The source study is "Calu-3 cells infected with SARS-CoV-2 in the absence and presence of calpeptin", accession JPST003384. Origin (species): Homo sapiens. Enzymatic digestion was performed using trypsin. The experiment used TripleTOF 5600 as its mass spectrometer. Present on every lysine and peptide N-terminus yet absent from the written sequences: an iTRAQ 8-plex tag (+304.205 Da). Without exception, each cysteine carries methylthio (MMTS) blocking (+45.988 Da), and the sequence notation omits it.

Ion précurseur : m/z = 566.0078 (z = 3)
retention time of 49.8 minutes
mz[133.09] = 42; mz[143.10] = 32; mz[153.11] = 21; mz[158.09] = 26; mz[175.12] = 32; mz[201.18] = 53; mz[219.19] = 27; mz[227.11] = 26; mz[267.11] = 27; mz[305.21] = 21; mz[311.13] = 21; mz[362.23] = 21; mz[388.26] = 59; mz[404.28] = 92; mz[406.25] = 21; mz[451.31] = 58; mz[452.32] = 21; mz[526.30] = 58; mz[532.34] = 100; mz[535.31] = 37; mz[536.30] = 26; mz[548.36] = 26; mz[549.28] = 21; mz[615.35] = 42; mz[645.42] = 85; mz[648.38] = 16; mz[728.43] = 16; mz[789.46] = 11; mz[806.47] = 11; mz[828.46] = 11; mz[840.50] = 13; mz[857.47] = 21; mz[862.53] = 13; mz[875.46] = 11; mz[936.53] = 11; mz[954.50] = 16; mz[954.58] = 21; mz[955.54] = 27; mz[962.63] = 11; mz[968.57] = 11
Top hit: VQLPPEIQLAQR
Match probability: 0.99
Calculated monoisotopic mass: 1694.9986 Da | Error: +1.7 ppm | Share of listed intensity explained: 39% | Bonds covered: 7 of 11 | Observed mass: 1695.002 Da
Ions assigned:
532.34 b2+
404.28 b1+
645.42 b3+
526.30 y9++
615.35 y5+
175.12 y1+
857.47 y7+
728.43 y6+
936.53 y8-H2O+
968.57 b6+